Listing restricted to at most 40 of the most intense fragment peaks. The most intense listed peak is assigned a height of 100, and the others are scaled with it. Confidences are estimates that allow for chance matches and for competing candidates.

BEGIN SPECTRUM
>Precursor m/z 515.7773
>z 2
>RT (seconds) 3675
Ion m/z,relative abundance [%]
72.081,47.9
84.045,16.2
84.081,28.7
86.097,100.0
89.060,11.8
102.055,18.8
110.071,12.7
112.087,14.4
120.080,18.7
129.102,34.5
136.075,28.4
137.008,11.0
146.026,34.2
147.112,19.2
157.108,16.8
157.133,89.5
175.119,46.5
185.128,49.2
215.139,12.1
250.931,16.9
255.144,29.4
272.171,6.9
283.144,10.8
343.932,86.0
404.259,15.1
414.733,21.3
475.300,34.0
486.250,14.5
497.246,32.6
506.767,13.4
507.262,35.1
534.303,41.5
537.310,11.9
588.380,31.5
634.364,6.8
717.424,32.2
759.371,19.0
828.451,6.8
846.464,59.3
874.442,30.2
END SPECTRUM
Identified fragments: 72.081 (imm V) | 112.087 (imm R-NH3) | 136.075 (imm Y) | 157.108 (y1-H2O) | 175.119 (y1) | 255.144 (y2-NH3) | 272.171 (y2) | 497.246 (b5) | 506.767 (p-H2O^2) | 507.262 (p-NH3^2) | 534.303 (y4) | 759.371 (b7) | 874.442 (y8)
Best hit: RPAGDYVPR (prob. 99%)
Mods: none
Precursor error: +4.3 ppm
Share of listed intensity explained: 31%
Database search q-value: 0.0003
Neutral mass: 1029.540 Da
Another precursor seems to contribute: ALEELATKR, 2+, precursor 515.80. Ions: 185.128 (b2) | 404.259 (y3) | 475.300 (y4) | 588.380 (y5) | 717.424 (y6) | 846.464 (y7)

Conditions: Species in the dataset: Macaca mulatta and Rattus norvegicus. Sample conditions: material: dorsolateral prefrontal cortex; time: 19.5 years of age; age group: aged, low tau phosphorylation; extract: heat-stable fraction, total lysate (unenriched). Proteins were digested with trypsin. Mass spectrometer used: Q Exactive.